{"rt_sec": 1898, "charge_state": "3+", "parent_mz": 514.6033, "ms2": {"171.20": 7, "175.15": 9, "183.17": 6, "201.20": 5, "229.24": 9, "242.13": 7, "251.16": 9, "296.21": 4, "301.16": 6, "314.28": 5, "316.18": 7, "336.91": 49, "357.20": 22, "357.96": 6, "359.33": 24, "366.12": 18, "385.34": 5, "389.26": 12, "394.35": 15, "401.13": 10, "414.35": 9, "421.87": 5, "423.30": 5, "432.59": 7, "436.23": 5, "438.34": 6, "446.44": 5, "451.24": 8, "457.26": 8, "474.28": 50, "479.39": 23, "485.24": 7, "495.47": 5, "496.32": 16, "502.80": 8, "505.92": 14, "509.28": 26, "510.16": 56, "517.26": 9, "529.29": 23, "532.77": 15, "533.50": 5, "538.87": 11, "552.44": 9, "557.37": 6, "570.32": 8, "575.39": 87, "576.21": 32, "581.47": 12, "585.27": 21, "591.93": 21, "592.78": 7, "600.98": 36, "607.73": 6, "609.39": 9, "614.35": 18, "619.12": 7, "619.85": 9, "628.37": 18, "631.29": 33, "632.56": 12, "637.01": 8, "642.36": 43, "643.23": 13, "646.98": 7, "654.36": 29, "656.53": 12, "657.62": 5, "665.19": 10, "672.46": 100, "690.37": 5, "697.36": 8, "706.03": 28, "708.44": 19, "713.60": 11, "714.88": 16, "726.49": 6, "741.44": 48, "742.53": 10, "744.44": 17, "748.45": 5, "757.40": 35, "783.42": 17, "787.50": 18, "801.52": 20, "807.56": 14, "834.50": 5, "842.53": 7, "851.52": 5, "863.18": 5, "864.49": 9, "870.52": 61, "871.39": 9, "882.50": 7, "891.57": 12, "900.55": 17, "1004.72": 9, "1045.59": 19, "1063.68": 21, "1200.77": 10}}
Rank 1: IDIHYVEPTDALR (very strong)
Elemental formula: C69H108N18O22
Calculated monoisotopic mass: 1540.7886 Da
Precursor error: -0.3 ppm
Share of listed intensity explained: 46%
Cleavages seen: 11 of 12
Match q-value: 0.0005
Measured neutral mass: 1540.788 Da
Order not shown by the fragments: A11-L12
Marked peaks: y1 at 175.15, y3 at 359.33, y4 at 474.28, y5 at 575.39, y6 at 672.46, y6++ at 336.91, y7 at 801.52, y8 at 900.55, y9 at 1063.68, y10 at 1200.77, y10++ at 600.98, y12++ at 714.88, b2 at 229.24, b4 at 479.39, b5 at 642.36, b6 at 741.44, b7 at 870.52, y5-H2O at 557.37, y8-H2O at 882.50, y9-H2O at 1045.59, a2 at 201.20, a3 at 314.28, y10+++ or y7++ at 401.13, y5 isotope at 576.21, b5 isotope at 643.23, b6 isotope at 742.53, b7 isotope at 871.39

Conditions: The digesting enzyme was trypsin. Instrument | Orbitrap Fusion Lumos. Fragment masses are of low resolution, good to about 0.5 m/z.